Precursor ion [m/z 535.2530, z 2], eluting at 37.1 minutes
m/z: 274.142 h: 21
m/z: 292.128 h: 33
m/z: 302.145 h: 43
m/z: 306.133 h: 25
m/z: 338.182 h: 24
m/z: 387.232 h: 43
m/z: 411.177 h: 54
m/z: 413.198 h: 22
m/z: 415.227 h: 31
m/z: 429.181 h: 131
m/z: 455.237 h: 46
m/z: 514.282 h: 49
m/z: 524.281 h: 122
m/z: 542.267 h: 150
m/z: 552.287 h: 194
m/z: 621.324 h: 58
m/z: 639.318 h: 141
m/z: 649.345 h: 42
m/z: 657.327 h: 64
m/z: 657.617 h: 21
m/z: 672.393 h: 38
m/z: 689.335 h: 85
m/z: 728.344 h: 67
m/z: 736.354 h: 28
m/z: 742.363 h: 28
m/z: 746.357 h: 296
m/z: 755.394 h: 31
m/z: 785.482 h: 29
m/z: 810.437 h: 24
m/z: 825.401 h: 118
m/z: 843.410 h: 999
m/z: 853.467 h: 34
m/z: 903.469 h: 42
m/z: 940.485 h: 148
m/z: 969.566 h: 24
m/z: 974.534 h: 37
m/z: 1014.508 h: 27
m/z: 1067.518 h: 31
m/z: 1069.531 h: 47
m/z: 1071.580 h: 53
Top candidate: EPPGFLHSW (99%)
Modifications: none | Chemical formula: C52H68N12O13 | Monoisotopic mass: 1068.5029 Da | Backbone bonds with an ion: 6 of 8 | Stretches of unproven order: E1-P2, S8-W9
Ion assignments: 843.41 (y7), 746.36 (y6), 552.29 (int. PGFLH), 542.27 (y4), 639.32 (int. PGFLHS), 429.18 (y3), 825.40 (y7-H2O), 689.34 (y5), 728.34 (y6-H2O), 411.18 (y3-H2O), 455.24 (int. GFLH), 302.15 (int. PGF), 649.35 (int. PPGFLH), 292.13 (y2), 415.23 (int. PGFL), 338.18 (int. LHS), 413.20 (y7-H2O²⁺)

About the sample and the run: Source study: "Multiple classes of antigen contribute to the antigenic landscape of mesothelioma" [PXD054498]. The sample was obtained from Homo sapiens. The sample: material: pleural effusion cells; clinical group: epithelioid malignant pleural mesothelioma; extract: HLA class I peptides (W6/32 immunoprecipitation). Peptides analyzed as is, no protease digest. Mass spectrometer: Bruker Daltonics timsTOF series.